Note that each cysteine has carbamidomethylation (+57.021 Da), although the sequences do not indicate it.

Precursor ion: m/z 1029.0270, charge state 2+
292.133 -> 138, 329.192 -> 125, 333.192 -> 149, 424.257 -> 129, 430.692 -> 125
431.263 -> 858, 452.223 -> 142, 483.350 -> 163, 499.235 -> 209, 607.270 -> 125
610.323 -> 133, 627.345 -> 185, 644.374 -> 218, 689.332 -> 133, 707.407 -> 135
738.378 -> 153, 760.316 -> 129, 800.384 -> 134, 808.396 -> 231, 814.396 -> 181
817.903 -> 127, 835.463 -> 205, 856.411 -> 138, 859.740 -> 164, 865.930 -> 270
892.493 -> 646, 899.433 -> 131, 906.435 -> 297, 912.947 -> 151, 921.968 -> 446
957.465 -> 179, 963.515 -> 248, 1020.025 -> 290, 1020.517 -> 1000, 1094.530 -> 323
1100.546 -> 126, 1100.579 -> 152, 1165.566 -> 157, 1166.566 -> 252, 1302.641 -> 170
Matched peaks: 431.263 = y4, 707.407 = y6, 835.463 = y7, 892.493 = y8, 963.515 = y9, 1100.579 = y10, 1302.641 = y12, 808.396 = y15(2+), 921.968 = y17(2+), 627.345 = b6, 957.465 = b9, 1094.530 = b10, 1165.566 = b11, 906.435 = b17(2+), 856.411 = y16-H2O(2+), 912.947 = y17-H2O(2+), 424.257 = b4-H2O, 610.323 = b6-NH3, 738.378 = b7-NH3, 1020.025 = precursor-H2O(2+), 1020.517 = precursor-NH3(2+)
Leading candidate: LTINNAQSDHAGQYIANVK
Conf.: 99%
Modified residues: none
Elemental formula: C88H141N27O30
Theoretical neutral mass: 2056.0338 Da
Explained intensity: 67%
Backbone bonds with an ion: 11 of 18
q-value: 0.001
Termini: one end was not made by the enzyme

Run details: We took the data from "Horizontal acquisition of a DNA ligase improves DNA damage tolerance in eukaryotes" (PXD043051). In terms of species, the sample is from Adineta vaga. Protein digestion was performed with trypsin. These spectra were measured on timsTOF Pro.